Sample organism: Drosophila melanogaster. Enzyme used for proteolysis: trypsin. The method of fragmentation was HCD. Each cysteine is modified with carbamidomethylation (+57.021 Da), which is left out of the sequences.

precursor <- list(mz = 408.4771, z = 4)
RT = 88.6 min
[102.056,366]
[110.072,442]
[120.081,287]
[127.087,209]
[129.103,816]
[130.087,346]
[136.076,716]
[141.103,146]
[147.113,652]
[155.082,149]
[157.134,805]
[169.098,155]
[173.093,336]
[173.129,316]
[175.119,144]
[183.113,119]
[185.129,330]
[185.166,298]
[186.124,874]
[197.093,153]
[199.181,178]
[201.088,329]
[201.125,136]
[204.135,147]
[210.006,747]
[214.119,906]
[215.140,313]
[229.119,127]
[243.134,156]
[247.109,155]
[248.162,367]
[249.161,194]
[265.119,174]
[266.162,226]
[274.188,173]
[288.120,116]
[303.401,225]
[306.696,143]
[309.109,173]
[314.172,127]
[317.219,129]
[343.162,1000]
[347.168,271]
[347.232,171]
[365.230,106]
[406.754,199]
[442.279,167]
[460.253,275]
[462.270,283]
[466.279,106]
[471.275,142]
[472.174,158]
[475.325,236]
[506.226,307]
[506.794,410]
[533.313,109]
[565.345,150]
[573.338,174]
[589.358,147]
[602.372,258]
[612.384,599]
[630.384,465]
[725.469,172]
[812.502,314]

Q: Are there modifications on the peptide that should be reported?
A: None to report.

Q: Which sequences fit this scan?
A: NVEYLAESIHKVTK
Posterior probability: 99%
Lower-ranked matches: none

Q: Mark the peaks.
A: imm E = 102.06, imm H = 110.07, y1-H2O+ = 129.10, y1-NH3+ = 130.09, imm Y = 136.08, y1+ = 147.11, internal-LA-CO = 157.13, internal-AE-CO = 173.09, internal-SI-CO = 173.13, internal-SI-H2O = 183.11, internal-LA = 185.13, a2+ = 186.12, b2-NH3+ = 197.09, internal-AE = 201.09, internal-SI = 201.13, b2+ = 214.12, internal-VE = 229.12, y2+ = 248.16, internal-HK = 266.16, internal-AES = 288.12, y5++ = 306.70, internal-LAE = 314.17, b3+ = 343.16, y3+ = 347.23, internal-HKV = 365.23, y7++ = 406.75, y8-H2O++ = 462.27, internal-SIHK = 466.28, y8++ = 471.28, y4+ = 475.33, b4+ = 506.23, y9++ = 506.79, y5+ = 612.38, y6+ = 725.47, y7+ = 812.50

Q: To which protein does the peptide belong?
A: Aspartate aminotransferase (Got2-RA, H5V866), residues 419 to 432 (not unique: other genes encoding it, 1).

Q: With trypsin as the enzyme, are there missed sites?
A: 1, C-terminal to K11.

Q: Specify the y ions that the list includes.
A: y1, y2, y3, y4, y5, y6, y7, y8 and y9.

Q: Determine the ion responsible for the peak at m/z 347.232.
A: What appears at m/z 347.232 is y3+, namely the last 3 residues (VTK), charge 1+.